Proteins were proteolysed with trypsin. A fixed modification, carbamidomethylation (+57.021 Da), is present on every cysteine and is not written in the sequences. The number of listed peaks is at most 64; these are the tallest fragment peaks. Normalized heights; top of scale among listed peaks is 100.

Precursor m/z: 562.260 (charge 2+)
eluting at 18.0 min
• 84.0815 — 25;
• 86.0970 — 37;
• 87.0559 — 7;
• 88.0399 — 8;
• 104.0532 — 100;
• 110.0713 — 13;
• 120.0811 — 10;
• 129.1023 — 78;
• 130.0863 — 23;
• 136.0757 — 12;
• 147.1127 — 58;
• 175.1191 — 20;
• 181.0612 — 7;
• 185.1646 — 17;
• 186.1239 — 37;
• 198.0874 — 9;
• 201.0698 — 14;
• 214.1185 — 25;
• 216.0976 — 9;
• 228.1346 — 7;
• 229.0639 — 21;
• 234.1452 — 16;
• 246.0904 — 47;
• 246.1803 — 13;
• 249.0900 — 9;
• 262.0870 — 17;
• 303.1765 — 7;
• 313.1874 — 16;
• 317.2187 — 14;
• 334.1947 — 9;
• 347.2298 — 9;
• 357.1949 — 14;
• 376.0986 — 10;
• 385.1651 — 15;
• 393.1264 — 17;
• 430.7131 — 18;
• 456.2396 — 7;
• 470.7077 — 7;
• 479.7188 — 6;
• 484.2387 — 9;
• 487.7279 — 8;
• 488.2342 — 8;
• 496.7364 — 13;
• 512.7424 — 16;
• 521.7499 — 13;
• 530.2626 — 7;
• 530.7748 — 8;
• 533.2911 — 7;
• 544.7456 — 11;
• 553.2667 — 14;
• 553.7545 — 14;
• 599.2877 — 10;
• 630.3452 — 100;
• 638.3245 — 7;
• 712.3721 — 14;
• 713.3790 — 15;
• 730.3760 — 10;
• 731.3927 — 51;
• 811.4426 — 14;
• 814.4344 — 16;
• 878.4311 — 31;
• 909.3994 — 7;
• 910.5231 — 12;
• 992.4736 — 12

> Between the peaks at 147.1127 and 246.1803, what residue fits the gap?
The observed gap, 99.0676, agrees with the residue mass of valine (V), 99.0684.

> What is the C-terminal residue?
Residue: lysine (K).

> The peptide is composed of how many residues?
10 residues.

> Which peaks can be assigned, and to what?
84.0815 [imm(K-17)], 87.0559 [imm(N)], 104.0532 [imm(M)], 129.1023 [y1-18], 130.0863 [y1-17], 147.1127 [y1], 229.0639 [b2-17], 246.0904 [b2], 246.1803 [y2], 249.0900 [int(M(+15.99)T)], 262.0870 [int(NM(+15.99))], 317.2187 [y3], 357.1949 [y7-18^2+], 376.0986 [b3-17], 393.1264 [b3], 430.7131 [y8-18^2+], 484.2387 [int(PSEAV)], 487.7279 [y9-18^2+], 488.2342 [y9-18^2+ 13C], 496.7364 [y9^2+], 530.2626 [parent-64^2+], 533.2911 [y5], 630.3452 [y6], 713.3790 [y7-18], 731.3927 [y7], 814.4344 [y8-64], 878.4311 [y8], 992.4736 [y9]

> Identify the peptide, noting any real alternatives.
1) MNM(+15.99)TPSEAVK (0.99)